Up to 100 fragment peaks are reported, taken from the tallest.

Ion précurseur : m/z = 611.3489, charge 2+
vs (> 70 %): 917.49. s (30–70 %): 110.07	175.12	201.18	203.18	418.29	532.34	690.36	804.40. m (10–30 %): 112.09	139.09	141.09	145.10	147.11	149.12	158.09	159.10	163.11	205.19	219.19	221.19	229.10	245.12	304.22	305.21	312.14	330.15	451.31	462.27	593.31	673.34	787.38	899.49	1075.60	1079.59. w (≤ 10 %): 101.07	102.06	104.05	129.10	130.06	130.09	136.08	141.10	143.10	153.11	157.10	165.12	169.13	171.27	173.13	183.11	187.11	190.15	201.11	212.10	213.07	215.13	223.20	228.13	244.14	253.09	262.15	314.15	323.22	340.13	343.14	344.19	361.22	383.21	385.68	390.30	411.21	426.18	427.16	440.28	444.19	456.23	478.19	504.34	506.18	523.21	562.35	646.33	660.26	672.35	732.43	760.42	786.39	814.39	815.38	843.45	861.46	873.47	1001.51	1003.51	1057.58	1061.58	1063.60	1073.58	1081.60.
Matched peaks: 175.12 = y1 +R, 262.15 = y2 +S, 361.22 = y3 +V, 462.27 = y4 +T, 593.31 = y5 +M, 690.36 = y6 +P, 804.40 = y7 +N, 418.29 = b1 +(itraq8)-L, 532.34 = b2 +N, 158.09 = y1-NH3, 244.14 = y2-H2O, 245.12 = y2-NH3, 344.19 = y3-NH3, 672.35 = y6-H2O, 673.34 = y6-NH3, 786.39 = y7-H2O, 787.38 = y7-NH3, 504.34 = a2, 312.14 = internal-PMT-H2O, 330.15 = internal-PMT, 343.14 = internal-NPM, 444.19 = internal-NPMT, 104.05 = M immonium, 112.09 = R-NH3 immonium
Sequence: (itraq8)-LNPMTVSR
Chance of being right: 0.99
Other contenders: none
Modified residues: an iTRAQ 8-plex tag on the N-terminus | Formula: C45[13C]7H92N15[15N]O15S | Calculated mass: 1220.6854 Da | Matched intensity: 34% | Order taken from the database: none

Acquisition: The origin of the sample is Capra hircus. Conditions of this sample: strain: Anhui white goat; material: ovary; itraq mix: prepubertal and pubertal ovaries. enzyme=trypsin. Note that the instrument was Q Exactive HF.